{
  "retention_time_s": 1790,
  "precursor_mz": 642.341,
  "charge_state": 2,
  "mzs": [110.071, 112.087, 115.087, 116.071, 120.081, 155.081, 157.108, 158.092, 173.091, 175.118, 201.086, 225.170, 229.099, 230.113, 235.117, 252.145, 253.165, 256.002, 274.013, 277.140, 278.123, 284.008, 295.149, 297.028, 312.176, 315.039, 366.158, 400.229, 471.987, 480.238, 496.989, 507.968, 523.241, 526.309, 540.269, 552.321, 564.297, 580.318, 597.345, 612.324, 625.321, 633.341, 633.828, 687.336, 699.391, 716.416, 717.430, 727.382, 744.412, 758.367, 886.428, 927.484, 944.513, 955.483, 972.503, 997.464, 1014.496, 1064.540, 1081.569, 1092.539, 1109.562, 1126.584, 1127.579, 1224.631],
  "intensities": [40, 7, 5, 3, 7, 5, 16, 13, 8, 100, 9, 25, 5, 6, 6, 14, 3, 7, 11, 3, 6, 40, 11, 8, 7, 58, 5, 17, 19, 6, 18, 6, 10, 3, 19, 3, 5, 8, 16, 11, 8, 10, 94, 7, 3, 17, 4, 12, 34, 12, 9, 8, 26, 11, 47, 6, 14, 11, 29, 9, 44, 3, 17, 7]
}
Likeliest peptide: RIQQAFPMHR (secure, 99%)
Calculated mass: 1282.6717 Da | Explained intensity: 67% | Bonds covered: 8 of 9 | Protein match: tRNA (adenine(37)-N6)-methyltransferase (TRMO, Q9BU70) | Protein positions: 239-248 | Observed mass: 1282.667 Da
Peaks accounted for:
110.071 Imm-H
112.087 Imm-R-17
120.081 Imm-F
157.108 y(1)-18
158.092 y(1)-17
175.118 y(1)
229.099 internal PM
253.165 b(2)-17
295.149 y(2)-17
312.176 y(2)
366.158 internal PMH
523.241 y(4)-17
526.309 b(4)
540.269 y(4)
564.297 y(9)^2+
580.318 b(5)-17
597.345 b(5)
633.341 p-18^2+
633.828 p-17^2+
687.336 y(5)
716.416 a(6)
727.382 b(6)-17
744.412 b(6)
758.367 y(6)
886.428 y(7)
944.513 a(8)
955.483 b(8)-17
972.503 b(8)
997.464 y(8)-17
1014.496 y(8)
1081.569 a(9)
1092.539 b(9)-17
1109.562 b(9)
1127.579 y(9)

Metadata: Sampled organism(s): Homo sapiens. Method used for fragmentation: HCD.